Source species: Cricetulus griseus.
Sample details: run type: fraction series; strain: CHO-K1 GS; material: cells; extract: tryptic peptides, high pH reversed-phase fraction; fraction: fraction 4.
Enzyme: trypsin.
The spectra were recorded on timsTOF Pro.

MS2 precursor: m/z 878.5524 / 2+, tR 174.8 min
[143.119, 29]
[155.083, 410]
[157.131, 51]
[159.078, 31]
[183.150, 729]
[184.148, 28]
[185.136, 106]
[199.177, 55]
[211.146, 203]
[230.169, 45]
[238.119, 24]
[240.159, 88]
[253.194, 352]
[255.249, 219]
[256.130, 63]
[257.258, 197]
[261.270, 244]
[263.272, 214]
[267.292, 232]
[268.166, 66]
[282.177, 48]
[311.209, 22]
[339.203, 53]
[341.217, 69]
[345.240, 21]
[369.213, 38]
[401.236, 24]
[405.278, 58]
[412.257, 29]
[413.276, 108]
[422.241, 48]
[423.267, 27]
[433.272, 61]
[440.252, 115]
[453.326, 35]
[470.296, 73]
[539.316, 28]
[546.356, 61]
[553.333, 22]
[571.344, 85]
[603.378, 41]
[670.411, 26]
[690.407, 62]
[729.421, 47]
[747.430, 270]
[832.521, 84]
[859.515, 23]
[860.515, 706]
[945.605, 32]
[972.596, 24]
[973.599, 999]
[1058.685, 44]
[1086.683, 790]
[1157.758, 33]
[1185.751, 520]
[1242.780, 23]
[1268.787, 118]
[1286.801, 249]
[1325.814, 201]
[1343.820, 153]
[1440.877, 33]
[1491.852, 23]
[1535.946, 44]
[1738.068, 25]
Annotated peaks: 413.276 (y4), 470.296 (y5 +G), 571.344 (y6 +T), 670.411 (y7 +V), 433.272 (b1 +[TMTpro]-Q), 546.356 (b2 +L), 603.378 (b3 +G), 690.407 (b4 +S), 747.430 (b5 +G), 860.515 (b6 +L), 973.599 (b7 +L), 1086.683 (b8 +L), 1185.751 (b9 +V), 1286.801 (b10 +T), 1343.820 (b11 +G), 1440.877 (b12 +P), 553.333 (y6-18), 729.421 (b5-18), 1268.787 (b10-18), 1325.814 (b11-18), 1535.946 (b13-18), 405.278 (a1), 832.521 (a6), 945.605 (a7), 1058.685 (a8), 1157.758 (a9), 155.083 (int. GP), 159.078 (int. TG), 183.150 (int. PL-28), 211.146 (int. PL), 238.119 (int. TGP-18), 256.130 (int. TGP), 268.166 (int. GPL), 339.203 (int. GPLA), 369.213 (int. TGPL)
Leading candidate: [TMTpro]-QLGSGLLLVTGPLAL
Match confidence: firm, 99%
Elemental formula: C75[13C]7H143N17[15N]2O22; Precursor error: +4.1 ppm; Bond coverage: 12 of 14; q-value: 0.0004; Termini: one end was not made by the enzyme